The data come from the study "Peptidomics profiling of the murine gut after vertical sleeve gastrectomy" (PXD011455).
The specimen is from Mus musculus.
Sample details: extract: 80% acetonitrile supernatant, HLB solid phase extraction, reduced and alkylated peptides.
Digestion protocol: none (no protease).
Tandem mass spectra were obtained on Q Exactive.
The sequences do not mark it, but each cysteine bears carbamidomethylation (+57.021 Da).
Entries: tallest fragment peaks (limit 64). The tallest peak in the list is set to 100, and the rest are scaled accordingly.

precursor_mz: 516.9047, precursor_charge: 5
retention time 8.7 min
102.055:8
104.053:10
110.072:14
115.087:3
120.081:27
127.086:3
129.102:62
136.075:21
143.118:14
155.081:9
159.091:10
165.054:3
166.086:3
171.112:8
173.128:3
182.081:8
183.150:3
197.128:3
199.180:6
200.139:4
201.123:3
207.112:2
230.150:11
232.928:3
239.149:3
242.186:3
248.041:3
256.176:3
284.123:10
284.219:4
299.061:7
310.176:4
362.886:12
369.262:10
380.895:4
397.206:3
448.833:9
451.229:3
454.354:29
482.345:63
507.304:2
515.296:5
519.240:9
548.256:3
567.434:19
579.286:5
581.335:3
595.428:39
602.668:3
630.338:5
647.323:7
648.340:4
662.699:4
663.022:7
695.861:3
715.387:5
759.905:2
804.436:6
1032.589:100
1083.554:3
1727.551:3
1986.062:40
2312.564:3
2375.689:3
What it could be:
#1 VRLLLPGELAKHAVSEGTKAVTKY	good, 90%
Molecular formula: C117H198N32O33
Monoisotopic mass: 2579.4799 Da
Precursor error: +2.8 ppm
Share of listed intensity explained: 42%
Observed mass: 2579.487 Da
Residues the ladder does not order: V1-R2, G7-A10, H12-V14, S15-K19, A20-T22
Peak identities: 102.055 [imm E], 110.072 [imm H], 120.081 [b2-17^2+], 136.075 [imm Y], 182.081 [y1], 239.149 [b2-17], 256.176 [b2], 284.123 [int(PGE)], 310.176 [y2], 369.262 [b3], 397.206 [int(LPGE)], 482.345 [b4], 567.434 [a5], 581.335 [y5], 595.428 [b5], 630.338 [y18^3+], 662.699 [y19^3+], 695.861 [y13^2+], 759.905 [y14^2+], 1083.554 [y10], 1986.062 [y19]